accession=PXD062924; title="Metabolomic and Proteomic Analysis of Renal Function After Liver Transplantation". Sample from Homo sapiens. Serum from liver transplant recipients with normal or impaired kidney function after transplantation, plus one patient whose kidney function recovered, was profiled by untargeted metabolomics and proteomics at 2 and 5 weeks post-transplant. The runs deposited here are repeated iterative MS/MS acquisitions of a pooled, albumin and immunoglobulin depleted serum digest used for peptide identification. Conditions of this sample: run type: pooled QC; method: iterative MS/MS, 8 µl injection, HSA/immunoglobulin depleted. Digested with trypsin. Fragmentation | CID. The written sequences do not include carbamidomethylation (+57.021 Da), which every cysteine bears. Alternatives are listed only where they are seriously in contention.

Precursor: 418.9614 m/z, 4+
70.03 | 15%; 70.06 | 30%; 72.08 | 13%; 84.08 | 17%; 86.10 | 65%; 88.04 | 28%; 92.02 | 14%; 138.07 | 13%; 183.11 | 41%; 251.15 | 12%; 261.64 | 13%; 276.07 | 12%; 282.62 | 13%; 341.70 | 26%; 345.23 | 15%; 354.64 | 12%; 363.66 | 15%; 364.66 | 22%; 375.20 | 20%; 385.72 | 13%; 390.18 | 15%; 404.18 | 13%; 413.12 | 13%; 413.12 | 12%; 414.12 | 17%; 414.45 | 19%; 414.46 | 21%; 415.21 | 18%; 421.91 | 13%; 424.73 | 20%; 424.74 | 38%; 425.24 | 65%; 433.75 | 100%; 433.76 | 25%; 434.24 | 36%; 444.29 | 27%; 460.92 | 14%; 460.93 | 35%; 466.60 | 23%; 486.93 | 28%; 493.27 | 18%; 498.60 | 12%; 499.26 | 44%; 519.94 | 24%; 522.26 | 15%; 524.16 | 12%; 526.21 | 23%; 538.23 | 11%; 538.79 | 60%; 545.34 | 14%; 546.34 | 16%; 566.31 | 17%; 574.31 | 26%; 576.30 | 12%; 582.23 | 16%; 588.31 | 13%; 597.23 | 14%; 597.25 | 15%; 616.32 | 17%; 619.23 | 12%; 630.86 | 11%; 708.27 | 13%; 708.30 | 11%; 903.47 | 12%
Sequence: DCHLAQ[Ammonia-loss]VPSHTVVAR
Confidence: likely
Identified fragments: y3+ (345.23), y4+ (444.29), y5+ (545.34), y6++ (341.70), y8++ (433.75), y10++ (538.79), y11++ (574.31), y12++ (630.86), y13+++ (466.60), y14+++ (519.94), b2+ (276.07), b3+ (413.12), b4+ (526.21), b5+ (597.25), b6+ (708.27), b6++ (354.64), b7++ (404.18), y8-H2O++ (424.74), y8-NH3++ (425.24), a1+ (88.04), precursor-H2O++++ (414.46), internal-HL (251.15), internal-PSHTV (522.26), Imm-P (70.06), Imm-V (72.08), Imm-L/I (86.10)